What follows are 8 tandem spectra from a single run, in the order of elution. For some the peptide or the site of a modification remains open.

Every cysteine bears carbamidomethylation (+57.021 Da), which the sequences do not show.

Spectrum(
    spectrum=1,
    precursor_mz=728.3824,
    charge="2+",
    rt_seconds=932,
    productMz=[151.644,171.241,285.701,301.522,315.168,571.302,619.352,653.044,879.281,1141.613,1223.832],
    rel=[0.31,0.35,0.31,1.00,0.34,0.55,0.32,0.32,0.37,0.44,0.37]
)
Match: KGEPVSDKPNAGTR (60%)
Observed mass: 1454.750 Da
Explained peaks:
* 315.168 = b3+
* 571.302 = y11++
* 1141.613 = y11+

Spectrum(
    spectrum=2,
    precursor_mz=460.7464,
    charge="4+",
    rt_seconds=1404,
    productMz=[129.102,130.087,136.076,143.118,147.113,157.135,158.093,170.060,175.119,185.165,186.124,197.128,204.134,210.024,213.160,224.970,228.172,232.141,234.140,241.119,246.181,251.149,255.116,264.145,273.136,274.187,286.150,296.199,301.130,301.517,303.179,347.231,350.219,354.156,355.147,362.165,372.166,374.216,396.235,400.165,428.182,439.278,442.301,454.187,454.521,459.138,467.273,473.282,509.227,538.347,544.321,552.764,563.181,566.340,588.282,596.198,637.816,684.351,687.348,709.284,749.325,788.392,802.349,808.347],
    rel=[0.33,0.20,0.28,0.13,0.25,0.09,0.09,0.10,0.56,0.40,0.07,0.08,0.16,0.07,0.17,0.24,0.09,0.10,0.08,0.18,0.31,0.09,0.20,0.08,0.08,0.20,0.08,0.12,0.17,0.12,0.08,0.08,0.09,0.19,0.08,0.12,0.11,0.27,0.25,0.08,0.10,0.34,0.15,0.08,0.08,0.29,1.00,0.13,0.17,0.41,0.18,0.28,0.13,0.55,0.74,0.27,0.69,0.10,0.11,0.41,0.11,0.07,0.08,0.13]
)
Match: RPAAAVVACRDEAVAQR (99%)
Mods: only the fixed ones; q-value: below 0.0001; Observed mass: 1838.956 Da
Explained peaks:
* 158.093 = y1-NH3+
* 175.119 = y1+
* 234.140 = b5++
* 286.150 = y2-NH3+
* 303.179 = y2+
* 374.216 = y3+
* 396.235 = b4+
* 439.278 = a5+
* 467.273 = b5+
* 473.282 = y4+
* 538.347 = a6+
* 544.321 = y5+
* 552.764 = y9++
* 566.340 = b6+
* 588.282 = y10++
* 637.816 = y11++
* 684.351 = b13++
* 687.348 = y12++
* 788.392 = y7+

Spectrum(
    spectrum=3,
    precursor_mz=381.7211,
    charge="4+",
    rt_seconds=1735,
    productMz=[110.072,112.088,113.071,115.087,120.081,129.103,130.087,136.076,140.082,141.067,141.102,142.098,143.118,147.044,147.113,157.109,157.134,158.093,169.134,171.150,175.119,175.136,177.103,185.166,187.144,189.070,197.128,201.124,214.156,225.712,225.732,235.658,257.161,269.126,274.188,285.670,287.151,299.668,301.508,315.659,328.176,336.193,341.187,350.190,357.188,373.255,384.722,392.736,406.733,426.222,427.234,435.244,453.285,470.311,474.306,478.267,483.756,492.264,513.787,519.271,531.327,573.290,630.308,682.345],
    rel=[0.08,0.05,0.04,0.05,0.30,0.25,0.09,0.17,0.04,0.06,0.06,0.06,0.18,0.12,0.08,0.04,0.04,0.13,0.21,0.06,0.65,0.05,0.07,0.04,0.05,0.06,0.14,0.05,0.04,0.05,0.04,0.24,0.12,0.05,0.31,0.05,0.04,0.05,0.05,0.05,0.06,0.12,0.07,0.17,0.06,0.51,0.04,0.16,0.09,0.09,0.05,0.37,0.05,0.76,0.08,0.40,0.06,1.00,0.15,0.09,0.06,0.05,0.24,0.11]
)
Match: RRPGMTIGNAPVVR (99%)
Mods: none; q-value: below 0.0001; Observed mass: 1522.855 Da
Explained peaks:
* 112.088 = imm R-NH3
* 157.109 = b2++
* 158.093 = y1-NH3+
* 169.134 = int. PV-CO
* 175.119 = y1+
* 189.070 = int. GM
* 197.128 = int. PV
* 235.658 = y4++
* 257.161 = y2-NH3+
* 274.188 = y2+
* 299.668 = b5++
* 341.187 = b6-H2O++
* 350.190 = b6++
* 373.255 = y3+
* 406.733 = b7++
* 435.244 = b8++
* 453.285 = y4-NH3+
* 470.311 = y4+
* 483.756 = b9-NH3++
* 492.264 = b9++
* 519.271 = b10-NH3++
* 682.345 = b6-NH3+

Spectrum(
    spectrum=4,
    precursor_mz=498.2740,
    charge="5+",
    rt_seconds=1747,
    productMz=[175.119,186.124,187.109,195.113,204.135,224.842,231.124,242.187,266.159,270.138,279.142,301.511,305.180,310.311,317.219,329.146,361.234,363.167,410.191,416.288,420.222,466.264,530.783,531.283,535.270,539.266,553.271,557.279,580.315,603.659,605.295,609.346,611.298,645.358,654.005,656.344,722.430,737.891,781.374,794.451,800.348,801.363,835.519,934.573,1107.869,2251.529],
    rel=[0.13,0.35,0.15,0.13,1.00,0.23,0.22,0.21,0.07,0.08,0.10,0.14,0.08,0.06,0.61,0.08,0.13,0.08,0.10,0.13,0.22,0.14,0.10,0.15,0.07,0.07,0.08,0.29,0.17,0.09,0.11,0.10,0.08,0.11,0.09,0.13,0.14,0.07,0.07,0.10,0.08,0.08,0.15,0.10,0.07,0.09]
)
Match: LKHSGASLHEVIKQGQENDVIGK (90%)
Mods: none; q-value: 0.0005; Observed mass: 2486.334 Da
Explained peaks:
* 186.124 = y2-H2O+
* 187.109 = y2-NH3+
* 204.135 = y2+
* 242.187 = b2+
* 266.159 = y5++
* 317.219 = y3+
* 329.146 = int. NDV
* 361.234 = b3-H2O+
* 416.288 = y4+
* 466.264 = b9++
* 530.783 = b10++
* 535.270 = y10-H2O++
* 580.315 = b11++
* 645.358 = y6+
* 656.344 = y12-NH3++
* 794.451 = b8+
Probably mixed in: AVRPGQLLVHTSGR (3+), giving y1+ 175.119, y4+ 420.222, y5+ 557.279, b6+ 609.346, b7+ 722.430, b8+ 835.519

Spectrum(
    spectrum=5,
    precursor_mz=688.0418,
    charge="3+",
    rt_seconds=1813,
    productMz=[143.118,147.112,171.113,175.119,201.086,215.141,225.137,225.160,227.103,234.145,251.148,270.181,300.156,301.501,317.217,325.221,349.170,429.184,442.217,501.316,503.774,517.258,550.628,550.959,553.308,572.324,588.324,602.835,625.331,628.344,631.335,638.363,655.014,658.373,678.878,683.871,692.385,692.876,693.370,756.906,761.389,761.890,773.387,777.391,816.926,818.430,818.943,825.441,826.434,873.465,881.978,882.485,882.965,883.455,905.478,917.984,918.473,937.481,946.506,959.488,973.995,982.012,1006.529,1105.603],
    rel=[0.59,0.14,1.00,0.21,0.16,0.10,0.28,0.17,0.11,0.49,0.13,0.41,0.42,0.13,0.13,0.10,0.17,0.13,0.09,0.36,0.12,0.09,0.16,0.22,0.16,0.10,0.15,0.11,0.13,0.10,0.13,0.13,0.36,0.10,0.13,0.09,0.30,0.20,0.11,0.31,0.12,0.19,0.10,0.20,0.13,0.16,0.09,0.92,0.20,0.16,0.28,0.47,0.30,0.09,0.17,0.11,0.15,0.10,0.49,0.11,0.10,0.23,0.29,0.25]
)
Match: VAELHEIREQALRGPSEK (90%)
Mods: none; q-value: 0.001; Observed mass: 2061.104 Da
Explained peaks:
* 143.118 = a2+
* 147.112 = y1+
* 171.113 = b2+
* 300.156 = b3+
* 517.258 = y5+
* 588.324 = y15+++
* 631.335 = y16+++
* 655.014 = y17+++
* 683.871 = y12-NH3++
* 692.385 = y12++
* 756.906 = y13++
* 816.926 = y14-NH3++
* 825.441 = y14++
* 873.465 = y15-NH3++
* 881.978 = y15++
* 882.485 = y15++ iso1
* 937.481 = y16-H2O++
* 946.506 = y16++
* 982.012 = y17++

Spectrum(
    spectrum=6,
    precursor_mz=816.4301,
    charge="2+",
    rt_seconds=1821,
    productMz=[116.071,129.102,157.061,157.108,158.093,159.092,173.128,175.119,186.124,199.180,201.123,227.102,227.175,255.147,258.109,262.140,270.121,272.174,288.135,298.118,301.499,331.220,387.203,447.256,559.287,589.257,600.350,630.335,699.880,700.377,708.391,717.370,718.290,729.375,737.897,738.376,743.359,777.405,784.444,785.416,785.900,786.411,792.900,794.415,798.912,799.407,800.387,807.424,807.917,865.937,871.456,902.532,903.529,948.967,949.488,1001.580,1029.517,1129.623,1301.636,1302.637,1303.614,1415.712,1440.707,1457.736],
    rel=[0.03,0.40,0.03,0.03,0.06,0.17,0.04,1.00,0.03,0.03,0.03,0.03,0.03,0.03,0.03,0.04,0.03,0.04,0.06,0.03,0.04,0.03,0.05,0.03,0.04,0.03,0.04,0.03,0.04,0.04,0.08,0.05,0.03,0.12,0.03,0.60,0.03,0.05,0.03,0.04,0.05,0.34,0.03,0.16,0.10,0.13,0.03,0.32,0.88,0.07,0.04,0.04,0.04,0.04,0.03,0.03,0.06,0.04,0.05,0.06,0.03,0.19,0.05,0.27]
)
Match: SESERELAALTNRR (90%)
Mods: none; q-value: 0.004; Observed mass: 1630.846 Da
Explained peaks:
* 157.108 = y1-H2O+
* 158.093 = y1-NH3+
* 175.119 = y1+
* 331.220 = y2+
* 589.257 = b5+
* 600.350 = y10++
* 699.880 = y12-NH3++
* 700.377 = y12-NH3++ iso1
* 708.391 = y12++
* 729.375 = b13++
* 784.444 = y7-NH3+
* 807.424 = prec-H2O++
* 807.917 = prec-NH3++
* 1301.636 = b12+
* 1302.637 = b12+ iso1
* 1440.707 = b13-NH3+
* 1457.736 = b13+

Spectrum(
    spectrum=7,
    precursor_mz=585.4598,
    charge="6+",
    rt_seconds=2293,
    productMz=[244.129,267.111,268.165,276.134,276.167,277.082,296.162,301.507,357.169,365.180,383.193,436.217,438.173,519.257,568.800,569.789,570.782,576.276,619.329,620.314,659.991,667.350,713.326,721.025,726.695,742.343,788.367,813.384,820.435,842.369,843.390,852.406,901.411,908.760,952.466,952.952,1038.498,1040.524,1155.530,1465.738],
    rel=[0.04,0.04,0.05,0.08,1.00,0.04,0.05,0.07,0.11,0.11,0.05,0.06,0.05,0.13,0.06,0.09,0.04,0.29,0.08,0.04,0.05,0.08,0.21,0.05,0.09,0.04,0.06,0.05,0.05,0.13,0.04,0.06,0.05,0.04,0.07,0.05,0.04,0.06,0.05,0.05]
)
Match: EALSAAADKGDTTVTVGVRPEHFDVVEHGAGDTR (90%)
Mods: none; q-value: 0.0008; Observed mass: 3506.715 Da
Explained peaks:
* 244.129 = int. DK
* 267.111 = int. EH
* 276.167 = y2+
* 296.162 = b3-H2O+
* 357.169 = y7++
* 383.193 = b4-H2O+
* 519.257 = y5+
* 576.276 = y6+
* 659.991 = y18+++
* 713.326 = y7+
* 726.695 = y20+++
* 842.369 = y8+
* 952.466 = y17-NH3++
* 1040.524 = y10+
* 1155.530 = y11+

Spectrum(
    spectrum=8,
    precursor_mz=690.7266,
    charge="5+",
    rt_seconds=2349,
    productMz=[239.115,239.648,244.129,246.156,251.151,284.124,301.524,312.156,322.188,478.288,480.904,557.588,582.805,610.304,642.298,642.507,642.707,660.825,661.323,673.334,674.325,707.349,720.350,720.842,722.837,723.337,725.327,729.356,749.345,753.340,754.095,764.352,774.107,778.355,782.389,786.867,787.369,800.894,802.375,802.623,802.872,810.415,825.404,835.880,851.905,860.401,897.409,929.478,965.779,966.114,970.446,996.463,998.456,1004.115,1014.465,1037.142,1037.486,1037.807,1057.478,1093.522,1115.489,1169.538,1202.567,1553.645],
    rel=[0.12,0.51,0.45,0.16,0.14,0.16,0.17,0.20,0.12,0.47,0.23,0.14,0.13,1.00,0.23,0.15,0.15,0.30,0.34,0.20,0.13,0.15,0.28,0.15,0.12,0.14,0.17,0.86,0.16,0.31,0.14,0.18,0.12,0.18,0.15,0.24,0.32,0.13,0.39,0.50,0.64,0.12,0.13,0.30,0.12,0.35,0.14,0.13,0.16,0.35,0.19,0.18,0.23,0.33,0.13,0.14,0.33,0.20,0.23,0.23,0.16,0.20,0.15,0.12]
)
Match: DKPVDGSRPTPADSSGYFDHTPQNVGMDFRR (90%)
Mods: none; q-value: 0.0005; Observed mass: 3448.597 Da
Explained peaks:
* 239.115 = int. HT
* 239.648 = y3++
* 244.129 = b2+
* 284.124 = int. PAD
* 312.156 = int. PVD
* 478.288 = y3+
* 610.304 = y10++
* 660.825 = y11++
* 661.323 = y11++ iso1
* 720.350 = y12-H2O++
* 720.842 = y12-NH3++
* 729.356 = y12++
* 764.352 = y6-NH3+
* 778.355 = y13-NH3++
* 786.867 = y13++
* 787.369 = y13++ iso1
* 860.401 = y14++
* 965.779 = y26+++
* 966.114 = y26+++ iso1
* 970.446 = y16++
* 1004.115 = y27+++
* 1037.142 = y28+++
* 1057.478 = y18++
* 1202.567 = y10-NH3+

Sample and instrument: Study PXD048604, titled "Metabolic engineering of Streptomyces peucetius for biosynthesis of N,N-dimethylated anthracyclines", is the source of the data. Sample species: Streptomyces peucetius subsp. caesius. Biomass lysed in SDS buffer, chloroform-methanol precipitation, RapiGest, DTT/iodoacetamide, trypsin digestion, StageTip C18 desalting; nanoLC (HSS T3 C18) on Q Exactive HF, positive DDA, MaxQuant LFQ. Enzyme used for proteolysis: trypsin. These are HCD spectra acquired on Q Exactive HF.